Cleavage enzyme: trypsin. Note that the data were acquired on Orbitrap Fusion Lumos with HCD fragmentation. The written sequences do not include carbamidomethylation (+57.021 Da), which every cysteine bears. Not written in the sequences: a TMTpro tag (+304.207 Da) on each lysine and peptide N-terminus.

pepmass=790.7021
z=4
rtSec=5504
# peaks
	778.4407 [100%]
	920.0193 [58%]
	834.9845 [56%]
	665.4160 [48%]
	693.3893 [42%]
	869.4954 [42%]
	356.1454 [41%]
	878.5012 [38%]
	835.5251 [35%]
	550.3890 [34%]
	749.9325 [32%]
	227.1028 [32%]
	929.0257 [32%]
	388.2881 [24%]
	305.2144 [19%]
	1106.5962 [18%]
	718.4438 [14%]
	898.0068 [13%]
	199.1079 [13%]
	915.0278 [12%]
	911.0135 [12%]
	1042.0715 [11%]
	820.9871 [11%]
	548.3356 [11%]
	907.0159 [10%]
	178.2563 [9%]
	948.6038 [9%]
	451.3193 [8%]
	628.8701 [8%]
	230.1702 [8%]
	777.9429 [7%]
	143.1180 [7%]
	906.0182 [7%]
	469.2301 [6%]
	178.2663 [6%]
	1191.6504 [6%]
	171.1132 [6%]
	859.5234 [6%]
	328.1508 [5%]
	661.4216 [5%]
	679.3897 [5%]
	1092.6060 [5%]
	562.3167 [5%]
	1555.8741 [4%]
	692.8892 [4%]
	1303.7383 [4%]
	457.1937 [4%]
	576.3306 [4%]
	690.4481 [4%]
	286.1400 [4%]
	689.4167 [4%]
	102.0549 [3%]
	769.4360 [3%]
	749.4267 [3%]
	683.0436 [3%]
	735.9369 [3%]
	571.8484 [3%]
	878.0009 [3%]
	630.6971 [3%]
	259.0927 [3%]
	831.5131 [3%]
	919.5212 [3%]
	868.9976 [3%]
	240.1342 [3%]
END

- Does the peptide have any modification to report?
  No, none.

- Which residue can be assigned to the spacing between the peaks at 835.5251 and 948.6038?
  A difference of 113.0787 is observed; it matches leucine or isoleucine (L/I), residue mass 113.0841.

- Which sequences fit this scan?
  QELRPTLNELGISTPEELGLDKV, almost certain

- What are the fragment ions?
  778.44 (b11++) | 920.02 (b14-H2O++) | 834.98 (b12++) | 665.42 (y3) | 693.39 (b9++) | 869.50 (b13-H2O++) | 356.15 (PEE internal) | 878.50 (b13++) | 835.53 (y5) | 550.39 (y2) | 749.93 (b10++) | 227.10 (PE internal) | 929.03 (b14++) | 305.21 (whole tag) | 1106.60 (b17++) | 718.44 (GLDK internal) | 199.11 (PT internal) | 1042.07 (b16++) | 548.34 (DK internal) | 948.60 (y6) | 628.87 (b8++) | 143.12 (LG-CO internal) | 469.23 (PEEL internal) | 1191.65 (b19++) | 171.11 (LG internal) | 328.15 (TPE internal) | 661.42 (LDK internal) | 562.32 (b2) | 1555.87 (b11) | 1303.74 (y9) | 457.19 (TPEE internal) | 286.14 (STP internal) | 102.05 (immonium E) | 769.44 (b11-H2O++) | 571.85 (b7++) | 259.09 (EE internal)